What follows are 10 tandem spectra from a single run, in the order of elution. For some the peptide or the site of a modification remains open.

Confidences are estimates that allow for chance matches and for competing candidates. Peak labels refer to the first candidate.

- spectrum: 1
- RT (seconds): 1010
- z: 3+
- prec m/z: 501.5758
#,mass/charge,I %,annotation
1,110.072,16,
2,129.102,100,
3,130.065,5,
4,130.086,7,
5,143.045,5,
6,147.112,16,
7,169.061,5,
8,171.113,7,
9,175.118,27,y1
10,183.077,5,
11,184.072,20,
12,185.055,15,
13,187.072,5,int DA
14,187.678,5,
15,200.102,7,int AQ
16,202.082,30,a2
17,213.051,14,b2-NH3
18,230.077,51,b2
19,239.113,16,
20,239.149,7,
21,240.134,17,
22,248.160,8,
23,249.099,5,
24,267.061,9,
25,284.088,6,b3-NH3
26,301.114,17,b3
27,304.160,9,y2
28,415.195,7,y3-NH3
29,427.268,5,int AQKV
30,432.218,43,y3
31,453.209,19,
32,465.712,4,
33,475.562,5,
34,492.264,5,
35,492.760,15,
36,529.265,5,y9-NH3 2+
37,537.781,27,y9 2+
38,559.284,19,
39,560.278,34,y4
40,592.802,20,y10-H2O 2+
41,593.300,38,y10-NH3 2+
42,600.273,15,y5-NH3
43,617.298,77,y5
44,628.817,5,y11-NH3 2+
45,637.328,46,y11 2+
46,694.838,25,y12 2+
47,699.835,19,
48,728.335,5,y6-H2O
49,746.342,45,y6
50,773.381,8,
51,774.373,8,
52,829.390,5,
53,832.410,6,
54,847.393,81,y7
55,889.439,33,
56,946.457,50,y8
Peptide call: NDAQKVTEGQQER (prob. 0.99)
Chemical formula: C59H99N21O25 | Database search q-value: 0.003 | Source protein: Transcription intermediary factor 1-beta (TRIM28, Q13263) | Precursor neutral mass: 1501.706 Da

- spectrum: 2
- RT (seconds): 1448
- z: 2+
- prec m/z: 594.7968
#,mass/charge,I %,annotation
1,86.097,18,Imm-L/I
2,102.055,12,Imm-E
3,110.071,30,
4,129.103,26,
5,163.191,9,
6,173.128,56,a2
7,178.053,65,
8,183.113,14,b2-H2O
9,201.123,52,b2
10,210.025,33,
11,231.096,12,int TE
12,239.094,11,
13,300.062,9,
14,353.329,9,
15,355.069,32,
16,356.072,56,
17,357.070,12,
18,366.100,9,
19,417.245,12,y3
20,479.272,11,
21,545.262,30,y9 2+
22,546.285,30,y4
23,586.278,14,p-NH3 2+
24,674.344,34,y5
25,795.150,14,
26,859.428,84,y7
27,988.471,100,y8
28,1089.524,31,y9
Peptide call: VTEGQQERLE (prob. 0.99)
Chemical formula: C48H81N15O20 | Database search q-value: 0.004 | Source protein: Transcription intermediary factor 1-beta (TRIM28, Q13263) | Precursor neutral mass: 1187.579 Da

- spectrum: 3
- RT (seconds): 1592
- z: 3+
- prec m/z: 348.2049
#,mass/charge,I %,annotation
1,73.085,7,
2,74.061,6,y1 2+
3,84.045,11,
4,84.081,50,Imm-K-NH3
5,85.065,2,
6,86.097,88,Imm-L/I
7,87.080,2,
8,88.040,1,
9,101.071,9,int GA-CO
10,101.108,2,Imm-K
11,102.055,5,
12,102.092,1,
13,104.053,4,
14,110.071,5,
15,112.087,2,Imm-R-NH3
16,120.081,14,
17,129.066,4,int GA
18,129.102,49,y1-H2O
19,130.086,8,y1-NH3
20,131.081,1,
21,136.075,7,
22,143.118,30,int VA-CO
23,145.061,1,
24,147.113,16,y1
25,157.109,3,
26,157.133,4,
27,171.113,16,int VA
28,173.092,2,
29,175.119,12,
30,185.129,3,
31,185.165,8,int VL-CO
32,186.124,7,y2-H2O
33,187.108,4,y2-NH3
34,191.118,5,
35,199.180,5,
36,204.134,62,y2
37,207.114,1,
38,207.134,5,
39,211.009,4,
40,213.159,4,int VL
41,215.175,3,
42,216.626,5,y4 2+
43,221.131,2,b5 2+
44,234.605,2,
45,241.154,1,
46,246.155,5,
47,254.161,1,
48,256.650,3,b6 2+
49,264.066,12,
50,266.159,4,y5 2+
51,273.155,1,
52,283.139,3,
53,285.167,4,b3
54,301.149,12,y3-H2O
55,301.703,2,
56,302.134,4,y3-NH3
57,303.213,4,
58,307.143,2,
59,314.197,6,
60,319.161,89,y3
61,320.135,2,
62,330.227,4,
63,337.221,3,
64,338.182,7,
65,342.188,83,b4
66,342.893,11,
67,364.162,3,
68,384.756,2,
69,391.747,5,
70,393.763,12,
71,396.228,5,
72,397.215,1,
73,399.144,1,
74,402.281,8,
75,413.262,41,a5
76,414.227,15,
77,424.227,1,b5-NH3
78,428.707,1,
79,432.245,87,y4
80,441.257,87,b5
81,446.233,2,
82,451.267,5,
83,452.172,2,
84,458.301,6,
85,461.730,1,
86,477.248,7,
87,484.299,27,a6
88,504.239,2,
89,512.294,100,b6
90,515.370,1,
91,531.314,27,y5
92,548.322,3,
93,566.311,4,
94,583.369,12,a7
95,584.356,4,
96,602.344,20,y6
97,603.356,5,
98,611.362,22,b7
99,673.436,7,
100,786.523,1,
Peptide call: RGAGVAVLN(deam)GK (prob. 0.99)
Chemical formula: C44H79N15O14 | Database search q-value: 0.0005 | Source protein: Influenza virus NS1A-binding protein (IVNS1ABP, Q9Y6Y0) | Precursor neutral mass: 1041.593 Da

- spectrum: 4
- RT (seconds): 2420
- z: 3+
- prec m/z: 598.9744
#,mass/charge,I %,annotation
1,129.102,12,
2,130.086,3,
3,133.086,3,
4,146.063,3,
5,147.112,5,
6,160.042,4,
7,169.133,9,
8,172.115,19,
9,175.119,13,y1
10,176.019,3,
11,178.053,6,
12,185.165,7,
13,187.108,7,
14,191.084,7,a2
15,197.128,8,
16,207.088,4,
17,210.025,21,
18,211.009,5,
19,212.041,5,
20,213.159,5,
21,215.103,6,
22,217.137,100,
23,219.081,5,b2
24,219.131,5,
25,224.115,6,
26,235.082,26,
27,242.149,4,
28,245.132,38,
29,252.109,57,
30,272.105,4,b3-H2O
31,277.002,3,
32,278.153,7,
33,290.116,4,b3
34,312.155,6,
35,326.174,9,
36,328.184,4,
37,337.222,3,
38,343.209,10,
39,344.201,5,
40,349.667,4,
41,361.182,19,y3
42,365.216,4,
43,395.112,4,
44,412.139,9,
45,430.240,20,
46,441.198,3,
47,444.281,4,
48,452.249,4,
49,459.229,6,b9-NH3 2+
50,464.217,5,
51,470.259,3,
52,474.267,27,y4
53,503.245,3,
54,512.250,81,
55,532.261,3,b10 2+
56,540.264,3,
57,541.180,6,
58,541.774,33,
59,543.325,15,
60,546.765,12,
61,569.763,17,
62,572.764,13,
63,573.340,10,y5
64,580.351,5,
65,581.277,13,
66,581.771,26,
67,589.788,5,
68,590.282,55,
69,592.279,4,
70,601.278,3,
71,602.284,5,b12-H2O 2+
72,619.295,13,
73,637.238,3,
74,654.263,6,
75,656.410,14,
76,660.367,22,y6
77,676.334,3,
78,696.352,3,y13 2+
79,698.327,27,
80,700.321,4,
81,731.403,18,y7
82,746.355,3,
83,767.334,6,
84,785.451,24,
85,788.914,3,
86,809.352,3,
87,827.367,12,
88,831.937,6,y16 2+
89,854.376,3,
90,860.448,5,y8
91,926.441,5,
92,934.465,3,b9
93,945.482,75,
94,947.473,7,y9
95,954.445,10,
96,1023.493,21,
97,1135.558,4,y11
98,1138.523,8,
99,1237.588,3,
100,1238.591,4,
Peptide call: MSALKQSTSEASVLGER picked at isotope +1 (prob. 0.90)
Chemical formula: C73H128N22O28S | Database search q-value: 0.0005 | Source protein: Zinc finger protein 485 (ZNF485, Q8NCK3) | Precursor neutral mass: 1793.901 Da (M+1 peak)

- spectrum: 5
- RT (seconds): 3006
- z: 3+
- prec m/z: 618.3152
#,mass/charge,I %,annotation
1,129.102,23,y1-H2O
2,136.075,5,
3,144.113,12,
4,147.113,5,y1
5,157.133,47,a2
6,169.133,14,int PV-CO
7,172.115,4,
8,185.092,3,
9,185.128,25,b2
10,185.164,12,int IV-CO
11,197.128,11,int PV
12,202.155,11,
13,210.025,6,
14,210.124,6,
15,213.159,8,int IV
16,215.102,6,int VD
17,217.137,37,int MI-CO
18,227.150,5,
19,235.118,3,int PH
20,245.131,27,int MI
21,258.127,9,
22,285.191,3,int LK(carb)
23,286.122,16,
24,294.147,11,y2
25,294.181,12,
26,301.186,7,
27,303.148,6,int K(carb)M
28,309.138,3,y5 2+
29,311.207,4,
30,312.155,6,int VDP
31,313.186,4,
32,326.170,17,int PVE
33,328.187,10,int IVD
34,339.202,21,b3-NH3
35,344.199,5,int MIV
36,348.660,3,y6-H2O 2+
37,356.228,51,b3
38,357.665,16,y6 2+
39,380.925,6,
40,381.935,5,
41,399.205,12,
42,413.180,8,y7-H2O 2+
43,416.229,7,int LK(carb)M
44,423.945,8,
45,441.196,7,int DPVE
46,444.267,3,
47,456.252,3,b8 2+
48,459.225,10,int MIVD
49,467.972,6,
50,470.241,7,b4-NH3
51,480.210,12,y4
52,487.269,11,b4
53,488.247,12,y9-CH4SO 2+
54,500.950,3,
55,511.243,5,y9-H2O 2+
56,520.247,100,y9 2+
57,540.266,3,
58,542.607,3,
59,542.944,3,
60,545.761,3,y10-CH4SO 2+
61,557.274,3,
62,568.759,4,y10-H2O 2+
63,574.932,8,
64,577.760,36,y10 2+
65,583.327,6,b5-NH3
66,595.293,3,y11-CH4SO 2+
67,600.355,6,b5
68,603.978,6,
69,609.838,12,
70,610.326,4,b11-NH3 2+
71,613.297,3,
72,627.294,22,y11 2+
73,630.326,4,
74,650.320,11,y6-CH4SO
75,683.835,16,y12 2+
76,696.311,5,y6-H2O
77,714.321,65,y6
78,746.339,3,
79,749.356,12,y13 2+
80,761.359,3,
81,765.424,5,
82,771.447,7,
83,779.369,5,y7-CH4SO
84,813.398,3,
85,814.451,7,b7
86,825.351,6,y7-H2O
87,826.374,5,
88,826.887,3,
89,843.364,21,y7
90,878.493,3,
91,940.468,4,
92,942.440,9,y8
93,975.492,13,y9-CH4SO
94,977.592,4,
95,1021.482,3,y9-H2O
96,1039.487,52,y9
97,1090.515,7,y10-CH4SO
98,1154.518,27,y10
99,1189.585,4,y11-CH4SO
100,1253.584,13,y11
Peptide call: ALK(carb)MIVDPVEPHGEM(ox)K (prob. 0.85) or (carb)-ALKMIVDPVEPHGEM(ox)K (prob. 0.05)
Too few site-determining ions to place the modification firmly.
Chemical formula: C80H133N21O25S2 | Source protein: Transcription intermediary factor 1-beta (TRIM28, Q13263) | Precursor neutral mass: 1851.924 Da

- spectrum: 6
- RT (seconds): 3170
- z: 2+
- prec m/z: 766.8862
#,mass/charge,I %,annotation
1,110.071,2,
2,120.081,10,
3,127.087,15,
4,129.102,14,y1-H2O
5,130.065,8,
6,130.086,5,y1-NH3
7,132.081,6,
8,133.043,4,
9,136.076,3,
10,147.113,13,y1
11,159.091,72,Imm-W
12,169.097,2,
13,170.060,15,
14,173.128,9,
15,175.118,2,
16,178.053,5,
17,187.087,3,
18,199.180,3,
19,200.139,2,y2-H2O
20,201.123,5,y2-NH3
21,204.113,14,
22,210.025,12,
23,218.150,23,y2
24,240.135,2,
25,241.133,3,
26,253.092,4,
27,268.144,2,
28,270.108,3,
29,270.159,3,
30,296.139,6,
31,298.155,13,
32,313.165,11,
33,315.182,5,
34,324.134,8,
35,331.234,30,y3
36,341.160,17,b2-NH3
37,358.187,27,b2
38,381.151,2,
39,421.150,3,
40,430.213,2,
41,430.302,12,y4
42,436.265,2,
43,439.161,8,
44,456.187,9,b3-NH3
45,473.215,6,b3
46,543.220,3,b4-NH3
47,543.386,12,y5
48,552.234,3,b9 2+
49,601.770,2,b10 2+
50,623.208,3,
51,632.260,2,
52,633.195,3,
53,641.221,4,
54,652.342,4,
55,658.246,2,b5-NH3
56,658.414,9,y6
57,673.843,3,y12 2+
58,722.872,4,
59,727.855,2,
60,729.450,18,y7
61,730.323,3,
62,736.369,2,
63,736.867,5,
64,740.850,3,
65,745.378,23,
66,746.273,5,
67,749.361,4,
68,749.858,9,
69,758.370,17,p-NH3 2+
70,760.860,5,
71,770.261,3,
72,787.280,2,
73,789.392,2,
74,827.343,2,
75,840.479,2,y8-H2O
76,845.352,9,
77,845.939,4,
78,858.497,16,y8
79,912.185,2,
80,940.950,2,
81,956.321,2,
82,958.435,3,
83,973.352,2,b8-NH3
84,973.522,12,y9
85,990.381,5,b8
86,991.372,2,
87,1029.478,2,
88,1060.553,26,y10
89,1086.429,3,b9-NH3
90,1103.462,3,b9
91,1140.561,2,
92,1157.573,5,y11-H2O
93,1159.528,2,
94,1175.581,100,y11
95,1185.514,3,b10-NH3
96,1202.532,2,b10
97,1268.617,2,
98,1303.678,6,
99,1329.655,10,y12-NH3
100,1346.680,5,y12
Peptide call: WK(carb)DSDEADLVLAK (prob. 0.90)
Chemical formula: C67H105N17O24 | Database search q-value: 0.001 | Source protein: Chromobox protein homolog 3 (CBX3, Q13185) | Precursor neutral mass: 1531.758 Da

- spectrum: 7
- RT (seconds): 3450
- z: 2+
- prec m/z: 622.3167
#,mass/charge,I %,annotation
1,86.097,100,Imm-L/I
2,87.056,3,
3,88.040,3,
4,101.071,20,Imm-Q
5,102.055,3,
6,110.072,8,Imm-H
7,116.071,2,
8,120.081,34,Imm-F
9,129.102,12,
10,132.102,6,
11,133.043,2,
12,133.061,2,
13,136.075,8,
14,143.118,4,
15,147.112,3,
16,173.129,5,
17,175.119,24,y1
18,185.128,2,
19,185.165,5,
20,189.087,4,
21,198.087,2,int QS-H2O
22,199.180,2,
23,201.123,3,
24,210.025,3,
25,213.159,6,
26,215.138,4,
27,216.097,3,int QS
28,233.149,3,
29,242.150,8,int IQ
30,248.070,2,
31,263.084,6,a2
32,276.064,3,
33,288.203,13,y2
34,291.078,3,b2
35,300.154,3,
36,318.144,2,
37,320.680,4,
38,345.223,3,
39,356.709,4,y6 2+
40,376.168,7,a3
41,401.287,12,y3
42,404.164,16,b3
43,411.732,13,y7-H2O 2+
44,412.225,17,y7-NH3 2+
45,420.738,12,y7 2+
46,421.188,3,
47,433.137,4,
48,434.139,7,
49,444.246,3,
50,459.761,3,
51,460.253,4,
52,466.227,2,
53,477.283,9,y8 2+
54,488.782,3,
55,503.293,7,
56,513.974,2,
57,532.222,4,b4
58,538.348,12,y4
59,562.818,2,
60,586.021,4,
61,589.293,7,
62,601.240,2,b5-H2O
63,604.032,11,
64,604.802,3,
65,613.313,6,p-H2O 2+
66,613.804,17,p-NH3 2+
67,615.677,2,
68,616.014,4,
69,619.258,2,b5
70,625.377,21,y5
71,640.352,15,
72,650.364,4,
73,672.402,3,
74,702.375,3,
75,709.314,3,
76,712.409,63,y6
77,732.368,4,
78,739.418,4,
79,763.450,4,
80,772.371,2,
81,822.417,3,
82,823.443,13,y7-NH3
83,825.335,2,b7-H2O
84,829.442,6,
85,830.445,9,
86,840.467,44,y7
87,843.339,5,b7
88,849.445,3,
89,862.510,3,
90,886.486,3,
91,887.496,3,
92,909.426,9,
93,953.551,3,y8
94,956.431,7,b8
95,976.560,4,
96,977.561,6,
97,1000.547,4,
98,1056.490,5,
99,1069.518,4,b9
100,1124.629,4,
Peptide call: C(pyrocam)FIQSSHLIR (prob. 0.75)
Precursor neutral mass: 1242.619 Da

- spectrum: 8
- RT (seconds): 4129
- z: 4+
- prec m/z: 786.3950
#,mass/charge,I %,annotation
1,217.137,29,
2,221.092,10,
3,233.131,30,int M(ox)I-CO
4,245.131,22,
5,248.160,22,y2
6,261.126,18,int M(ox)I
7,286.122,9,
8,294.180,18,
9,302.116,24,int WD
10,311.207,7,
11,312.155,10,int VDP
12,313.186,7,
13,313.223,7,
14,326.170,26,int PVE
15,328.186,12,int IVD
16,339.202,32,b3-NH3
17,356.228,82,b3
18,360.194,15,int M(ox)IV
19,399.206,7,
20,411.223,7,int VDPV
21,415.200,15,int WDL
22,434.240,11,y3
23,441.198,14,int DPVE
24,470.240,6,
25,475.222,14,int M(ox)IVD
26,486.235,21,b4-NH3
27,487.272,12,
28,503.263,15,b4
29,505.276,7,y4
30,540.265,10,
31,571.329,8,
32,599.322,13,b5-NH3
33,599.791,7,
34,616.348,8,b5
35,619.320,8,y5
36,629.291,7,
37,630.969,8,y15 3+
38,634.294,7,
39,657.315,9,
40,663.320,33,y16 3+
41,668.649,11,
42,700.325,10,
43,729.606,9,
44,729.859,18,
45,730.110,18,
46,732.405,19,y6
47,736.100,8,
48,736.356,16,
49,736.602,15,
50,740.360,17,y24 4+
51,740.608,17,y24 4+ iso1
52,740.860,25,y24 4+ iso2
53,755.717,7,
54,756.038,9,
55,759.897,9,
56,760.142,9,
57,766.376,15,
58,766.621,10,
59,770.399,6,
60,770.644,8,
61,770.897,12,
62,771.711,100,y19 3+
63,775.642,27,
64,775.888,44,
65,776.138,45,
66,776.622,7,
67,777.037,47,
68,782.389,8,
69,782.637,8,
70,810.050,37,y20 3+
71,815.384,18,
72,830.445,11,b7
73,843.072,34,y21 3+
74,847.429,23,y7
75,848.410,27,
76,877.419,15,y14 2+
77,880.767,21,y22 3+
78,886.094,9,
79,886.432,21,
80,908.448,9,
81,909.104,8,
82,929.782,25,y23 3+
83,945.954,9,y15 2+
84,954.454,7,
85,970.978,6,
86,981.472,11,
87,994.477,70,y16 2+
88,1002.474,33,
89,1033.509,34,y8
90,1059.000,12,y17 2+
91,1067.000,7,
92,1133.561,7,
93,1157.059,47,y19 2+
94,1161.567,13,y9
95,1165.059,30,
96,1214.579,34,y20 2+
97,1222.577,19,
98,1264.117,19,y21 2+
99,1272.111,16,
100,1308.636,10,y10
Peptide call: ALK(carb)M(ox)IVDPVEPHGEMKFQWDLNAWTK (prob. 0.75) or (carb)-ALKM(ox)IVDPVEPHGEMKFQWDLNAWTK (prob. 0.15)
Too few site-determining ions to place the modification firmly.
Source protein: Transcription intermediary factor 1-beta (TRIM28, Q13263) | Precursor neutral mass: 3141.551 Da

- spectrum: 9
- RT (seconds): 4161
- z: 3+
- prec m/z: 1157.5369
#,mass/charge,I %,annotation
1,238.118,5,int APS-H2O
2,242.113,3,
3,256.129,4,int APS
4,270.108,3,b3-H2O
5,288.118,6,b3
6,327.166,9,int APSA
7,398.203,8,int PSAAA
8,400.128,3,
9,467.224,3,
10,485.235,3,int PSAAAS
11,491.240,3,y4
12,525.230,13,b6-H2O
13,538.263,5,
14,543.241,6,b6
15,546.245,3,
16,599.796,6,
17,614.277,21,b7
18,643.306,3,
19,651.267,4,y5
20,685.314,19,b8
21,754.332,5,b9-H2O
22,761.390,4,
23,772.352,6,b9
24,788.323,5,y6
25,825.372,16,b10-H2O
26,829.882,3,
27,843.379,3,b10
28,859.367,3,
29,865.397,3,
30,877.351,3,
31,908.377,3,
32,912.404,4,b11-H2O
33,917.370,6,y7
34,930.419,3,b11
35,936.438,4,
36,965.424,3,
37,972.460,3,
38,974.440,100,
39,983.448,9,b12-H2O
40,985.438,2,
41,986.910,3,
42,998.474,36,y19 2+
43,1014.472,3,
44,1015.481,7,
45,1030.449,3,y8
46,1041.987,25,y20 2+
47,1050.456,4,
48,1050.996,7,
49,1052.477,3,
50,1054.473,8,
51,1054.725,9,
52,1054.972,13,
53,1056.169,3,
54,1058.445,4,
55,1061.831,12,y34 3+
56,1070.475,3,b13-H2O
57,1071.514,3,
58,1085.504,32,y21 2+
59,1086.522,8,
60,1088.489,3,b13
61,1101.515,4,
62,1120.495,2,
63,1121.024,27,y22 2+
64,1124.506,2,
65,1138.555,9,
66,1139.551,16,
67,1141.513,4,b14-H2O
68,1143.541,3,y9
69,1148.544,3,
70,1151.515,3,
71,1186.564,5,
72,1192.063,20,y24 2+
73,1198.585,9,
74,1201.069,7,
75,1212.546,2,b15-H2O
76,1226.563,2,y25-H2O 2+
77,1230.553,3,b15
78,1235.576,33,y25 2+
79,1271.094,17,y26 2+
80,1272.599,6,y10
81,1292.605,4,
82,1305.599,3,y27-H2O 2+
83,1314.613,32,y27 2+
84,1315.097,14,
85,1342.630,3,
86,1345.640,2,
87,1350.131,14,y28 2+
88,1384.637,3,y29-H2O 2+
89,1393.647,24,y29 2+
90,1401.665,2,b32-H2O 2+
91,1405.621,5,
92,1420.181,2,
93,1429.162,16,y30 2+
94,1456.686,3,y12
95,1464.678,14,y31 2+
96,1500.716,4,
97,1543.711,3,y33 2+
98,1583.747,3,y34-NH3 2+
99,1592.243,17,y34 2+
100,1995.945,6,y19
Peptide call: (fo)-STAPSAAASASASAAASSPAGGGAEALELLEHC(cam)GVC(cam)R (prob. 0.75) or S(fo)TAPSAAASASASAAASSPAGGGAEALELLEHC(cam)GVC(cam)R (prob. 0.10) or ST(fo)APSAAASASASAAASSPAGGGAEALELLEHC(cam)GVC(cam)R (prob. 0.05)
Too few site-determining ions to place the modification firmly.
Source protein: Transcription intermediary factor 1-beta (TRIM28, Q13263) | Precursor neutral mass: 3469.589 Da

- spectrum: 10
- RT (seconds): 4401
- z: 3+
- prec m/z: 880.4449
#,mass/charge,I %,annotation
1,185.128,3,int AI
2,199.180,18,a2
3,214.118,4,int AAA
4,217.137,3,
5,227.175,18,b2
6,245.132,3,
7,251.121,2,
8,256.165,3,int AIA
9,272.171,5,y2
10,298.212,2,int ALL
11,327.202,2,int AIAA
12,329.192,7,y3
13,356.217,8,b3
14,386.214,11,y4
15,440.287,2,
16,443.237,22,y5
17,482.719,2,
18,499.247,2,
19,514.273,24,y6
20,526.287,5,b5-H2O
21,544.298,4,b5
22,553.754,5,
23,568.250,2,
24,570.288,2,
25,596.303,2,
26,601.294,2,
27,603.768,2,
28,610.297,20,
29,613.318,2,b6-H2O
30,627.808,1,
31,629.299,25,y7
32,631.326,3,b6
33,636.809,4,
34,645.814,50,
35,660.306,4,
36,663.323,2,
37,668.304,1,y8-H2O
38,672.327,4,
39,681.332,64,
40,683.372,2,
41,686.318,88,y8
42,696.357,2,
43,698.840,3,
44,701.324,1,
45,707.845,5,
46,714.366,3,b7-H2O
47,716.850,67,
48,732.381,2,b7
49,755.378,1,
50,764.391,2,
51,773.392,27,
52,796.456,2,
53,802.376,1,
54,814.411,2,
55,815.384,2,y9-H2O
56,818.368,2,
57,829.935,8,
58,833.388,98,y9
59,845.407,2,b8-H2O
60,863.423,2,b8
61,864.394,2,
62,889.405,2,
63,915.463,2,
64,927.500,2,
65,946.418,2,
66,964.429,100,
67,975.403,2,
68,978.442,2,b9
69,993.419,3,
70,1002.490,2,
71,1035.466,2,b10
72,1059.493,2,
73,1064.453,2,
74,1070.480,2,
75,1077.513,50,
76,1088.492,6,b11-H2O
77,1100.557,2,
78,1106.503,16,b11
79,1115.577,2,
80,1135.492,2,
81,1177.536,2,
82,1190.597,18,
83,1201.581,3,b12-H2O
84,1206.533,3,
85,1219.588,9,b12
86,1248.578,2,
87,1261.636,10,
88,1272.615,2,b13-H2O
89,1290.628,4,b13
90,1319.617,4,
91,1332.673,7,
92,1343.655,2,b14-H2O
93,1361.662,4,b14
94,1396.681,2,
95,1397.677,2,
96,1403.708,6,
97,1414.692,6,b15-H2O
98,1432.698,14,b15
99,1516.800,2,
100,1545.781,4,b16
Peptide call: LIESTSTMDGAIAAALLM(ox)FGDAGGGPR picked at isotope +1 (prob. 0.90)
Chemical formula: C112H184N30O39S2 | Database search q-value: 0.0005 | Source protein: SWI/SNF-related matrix-associated actin-dependent regulator of chromatin subfamily A containing DEAD/H box 1 (SMARCAD1, Q9H4L7) | Precursor neutral mass: 2638.313 Da (M+1 peak)

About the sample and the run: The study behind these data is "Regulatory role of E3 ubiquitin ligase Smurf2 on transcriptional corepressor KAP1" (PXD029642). Sample: Homo sapiens. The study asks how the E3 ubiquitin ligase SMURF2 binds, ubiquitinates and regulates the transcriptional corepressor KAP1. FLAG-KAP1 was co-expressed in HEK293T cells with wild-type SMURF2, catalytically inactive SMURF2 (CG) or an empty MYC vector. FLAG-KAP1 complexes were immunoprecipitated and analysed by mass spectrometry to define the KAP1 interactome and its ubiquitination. Sample details: strain: HEK293T; material: cells; genotype: FLAG-KAP1 overexpression. The peptides come from proteins digested with trypsin. Spectra from Q Exactive, fragmentation method HCD.